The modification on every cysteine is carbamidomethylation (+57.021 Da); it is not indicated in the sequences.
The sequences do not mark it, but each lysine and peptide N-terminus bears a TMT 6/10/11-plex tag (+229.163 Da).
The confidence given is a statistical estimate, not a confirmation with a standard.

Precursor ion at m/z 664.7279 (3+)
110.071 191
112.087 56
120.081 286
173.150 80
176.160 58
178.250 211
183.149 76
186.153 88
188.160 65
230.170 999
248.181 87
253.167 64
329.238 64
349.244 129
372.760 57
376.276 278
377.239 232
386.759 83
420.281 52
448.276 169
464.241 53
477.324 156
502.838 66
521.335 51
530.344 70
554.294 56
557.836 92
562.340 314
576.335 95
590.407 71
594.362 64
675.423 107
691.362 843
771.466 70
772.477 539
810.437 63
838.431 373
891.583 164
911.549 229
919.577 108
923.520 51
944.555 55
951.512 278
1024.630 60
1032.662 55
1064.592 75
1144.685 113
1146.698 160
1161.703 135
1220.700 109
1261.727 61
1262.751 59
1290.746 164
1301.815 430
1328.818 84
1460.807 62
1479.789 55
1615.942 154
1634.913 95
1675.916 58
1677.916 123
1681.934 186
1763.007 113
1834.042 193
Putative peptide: FAQDFLIRPIGEK
Certainty: very strong, 99%
Competing matches: none in contention
Intensity explained: 61%
Bond coverage: 11 of 12
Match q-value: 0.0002
Taxon: Homo sapiens
Order not fixed by the main ion series: G11-E12
Annotation:
376.276,y1
562.340,y3
675.423,y4
772.477,y5
521.335,y7++
1301.815,y9
1615.942,y12
377.239,b1
448.276,b2
576.335,b3
691.362,b4
838.431,b5
951.512,b6
1064.592,b7
1220.700,b8
911.549,y6-NH3
1024.630,y7-NH3
349.244,a1
420.281,a2
810.437,a5
923.520,a6
530.344,internal-FLIR
112.087,Imm-R-NH3
120.081,Imm-F
230.170,tag ion

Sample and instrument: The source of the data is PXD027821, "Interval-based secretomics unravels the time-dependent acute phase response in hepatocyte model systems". Species sampled: Homo sapiens. Conditions of this sample: material: secretome (cell culture supernatant). The proteins had been digested by trypsin. Instrument = Q Exactive.